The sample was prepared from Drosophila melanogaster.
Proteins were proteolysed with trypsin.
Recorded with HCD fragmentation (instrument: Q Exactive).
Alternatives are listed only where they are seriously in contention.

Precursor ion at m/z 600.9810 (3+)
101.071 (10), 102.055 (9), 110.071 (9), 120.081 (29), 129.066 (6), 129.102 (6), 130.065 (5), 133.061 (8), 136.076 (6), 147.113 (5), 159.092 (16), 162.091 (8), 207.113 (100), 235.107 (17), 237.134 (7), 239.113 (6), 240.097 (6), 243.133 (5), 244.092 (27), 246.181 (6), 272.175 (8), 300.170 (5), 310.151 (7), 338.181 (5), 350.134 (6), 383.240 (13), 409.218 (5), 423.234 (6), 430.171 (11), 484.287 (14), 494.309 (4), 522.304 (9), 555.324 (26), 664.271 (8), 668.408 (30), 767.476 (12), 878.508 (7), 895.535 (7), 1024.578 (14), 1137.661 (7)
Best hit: SFDQWLEQVLATHVK
Reliability: 99%
Other candidates: -
Modifications: none
Formula: C83H125N21O24
Theoretical neutral mass: 1799.9206 Da
Mass error: +0.3 ppm
Share of listed intensity explained: 90%
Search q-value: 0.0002
Protein: Aluminum tubes, isoform G (alt, Q960Y8)
Location: 736-750
Observed mass: 1799.921 Da
Termini: one end was not made by the enzyme
Stretches of unproven order: S1-F2, Q4-W5
Interpreted peaks:
101.071 10 imm. Q
102.055 9 imm. E
110.071 9 imm. H
120.081 29 imm. F
129.066 6 none
129.102 6 y1-H2O
130.065 5 none
133.061 8 none
136.076 6 none
147.113 5 y1
159.092 16 imm. W
162.091 8 none
207.113 100 a2
235.107 17 b2
237.134 7 internal-HV
239.113 6 internal-TH
240.097 6 none
243.133 5 internal-LE
244.092 27 internal-DQ
246.181 6 y2
272.175 8 internal-WL-CO
300.170 5 internal-WL
310.151 7 internal-ATH
338.181 5 internal-THV
350.134 6 b3
383.240 13 y3
409.218 5 internal-ATHV
423.234 6 internal-LATH
430.171 11 internal-DQW
484.287 14 y4
494.309 4 none
522.304 9 none
555.324 26 y5
664.271 8 b5
668.408 30 y6
767.476 12 y7
878.508 7 y8-NH3
895.535 7 y8
1024.578 14 y9
1137.661 7 y10